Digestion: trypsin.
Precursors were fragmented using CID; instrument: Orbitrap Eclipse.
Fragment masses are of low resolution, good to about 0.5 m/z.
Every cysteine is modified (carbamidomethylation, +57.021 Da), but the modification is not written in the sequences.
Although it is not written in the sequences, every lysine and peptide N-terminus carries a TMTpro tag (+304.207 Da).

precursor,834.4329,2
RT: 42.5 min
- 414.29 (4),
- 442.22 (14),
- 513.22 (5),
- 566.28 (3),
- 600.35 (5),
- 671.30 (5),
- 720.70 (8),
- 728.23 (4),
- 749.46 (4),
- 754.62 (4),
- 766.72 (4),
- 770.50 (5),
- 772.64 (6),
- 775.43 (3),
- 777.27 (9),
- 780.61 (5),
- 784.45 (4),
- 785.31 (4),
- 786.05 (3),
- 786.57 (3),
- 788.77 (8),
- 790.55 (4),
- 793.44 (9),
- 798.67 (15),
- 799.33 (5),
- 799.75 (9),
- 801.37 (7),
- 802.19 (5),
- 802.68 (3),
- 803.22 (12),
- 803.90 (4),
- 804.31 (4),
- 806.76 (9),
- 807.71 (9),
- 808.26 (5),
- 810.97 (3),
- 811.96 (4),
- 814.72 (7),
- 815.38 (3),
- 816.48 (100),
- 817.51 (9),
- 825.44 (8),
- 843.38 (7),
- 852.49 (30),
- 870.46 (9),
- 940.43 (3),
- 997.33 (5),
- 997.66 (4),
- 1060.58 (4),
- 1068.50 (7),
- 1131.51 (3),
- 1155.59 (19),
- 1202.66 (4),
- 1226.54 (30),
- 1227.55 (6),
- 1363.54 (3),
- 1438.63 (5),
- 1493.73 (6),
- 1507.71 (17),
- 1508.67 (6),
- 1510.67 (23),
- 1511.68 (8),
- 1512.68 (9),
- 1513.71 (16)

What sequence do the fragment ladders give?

The neutral mass calculated from the precursor m/z 834.4329 and charge 2+ is 1666.851 Da.

y ladder from the C-terminus, baseline water + proton = 19.018:
y(n) 793.44: +774.42 = a gap, left open
y(n) 940.43: +146.99 = F
y(n) 1068.50: +128.07 = tentatively Q, or A + G, order unknown
y(n) 1155.59: +87.09 = S
y(n) 1226.54: +70.95 = A
Remaining mass between the last y ion and MH+: 441.32 = H with the terminal +304.21

b series, N-terminal end first, starting from the mass of a proton (1.007):
b1 442.22: +441.21 = H with the terminal +304.21
b2 513.22: +71.00 = A
b3 600.35: +87.13 = S
b4 671.30: +70.95 = A
b(n) 1060.58: +389.28 = a gap, left open
b(n) 1131.51: +70.93 = A
b(n) 1202.66: +71.15 = A
b(n) 1493.73: +291.07 = tentatively C(+57.02) + M, or Q + Y, order unknown
Beyond the last b ion, up to the whole peptide (MH+, less water): 156.12 = R

Between the cleavages of b 671.30 and y 940.43, by the precursor mass: 57.14 = G
Between the cleavages of b 1060.58 and y 793.44, by the precursor mass: 185.15 = tentatively A + N, or G + Q, order unknown

The steps fix HASAGF[gap 185.15]AA[gap 291.07]R, where a mass stands for residues that they leave open.

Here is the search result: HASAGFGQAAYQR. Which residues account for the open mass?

GQ weighs 185.080, for the gap of 185.15.
YQ weighs 291.122, for the gap of 291.07.
Its calculated mass is 1666.850 Da, and the precursor gives 1666.851.

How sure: 0.99
Assigned peaks: a1 = 414.29, b1 = 442.22, b2 = 513.22, b3 = 600.35, b4 = 671.30, y7 = 793.44, precursor-H2O(2+) = 825.44, y8 = 940.43, b8 = 1060.58, y10 = 1068.50, b9 = 1131.51, y11 = 1155.59, b10 = 1202.66, y12 = 1226.54, y12 isotope = 1227.55, b12 = 1493.73